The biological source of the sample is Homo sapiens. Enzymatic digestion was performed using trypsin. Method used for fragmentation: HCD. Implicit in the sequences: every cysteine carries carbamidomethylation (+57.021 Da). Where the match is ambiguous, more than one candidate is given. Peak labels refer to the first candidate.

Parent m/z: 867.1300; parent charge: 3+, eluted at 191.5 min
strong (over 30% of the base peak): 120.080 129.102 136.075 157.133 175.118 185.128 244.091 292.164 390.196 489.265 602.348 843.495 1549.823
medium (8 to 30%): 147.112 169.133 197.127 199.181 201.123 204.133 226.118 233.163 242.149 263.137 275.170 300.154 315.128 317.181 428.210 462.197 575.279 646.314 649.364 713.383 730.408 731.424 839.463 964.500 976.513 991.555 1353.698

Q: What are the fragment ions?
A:
| m/z | ion |
|---|---|
| 120.080 | Imm-F |
| 129.102 | y1-H2O |
| 1549.823 | y14 |
| 292.164 | YK internal |
| 185.128 | b2 |
| 843.495 | y8 |
| 390.196 | y4 |
| 157.133 | a2 |
| 136.075 | Imm-Y |
| 244.091 | N(+0.98)Q internal |
| 602.348 | y6 |
| 489.265 | y5 |
| 275.170 | y3 |
| 730.408 | y7 |
| 713.383 | y7-NH3 |
| 646.314 | b6 |
| 575.279 | b5 |
| 197.127 | PV internal |
| 204.133 | y2 |
| 147.112 | y1 |
| 462.197 | AN(+0.98)QF internal |
| 839.463 | y15++ |
| 169.133 | PV-CO internal |
| 428.210 | b4 |
| 201.123 | VT internal |
| 242.149 | LQ internal |
| 300.154 | b3 |
| 1353.698 | y12 |
| 315.128 | AN(+0.98)Q internal |

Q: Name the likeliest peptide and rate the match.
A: LAN(+0.98)QFAIYKPVTDFFLQLVDAGK (0.95)

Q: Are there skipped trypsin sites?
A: No.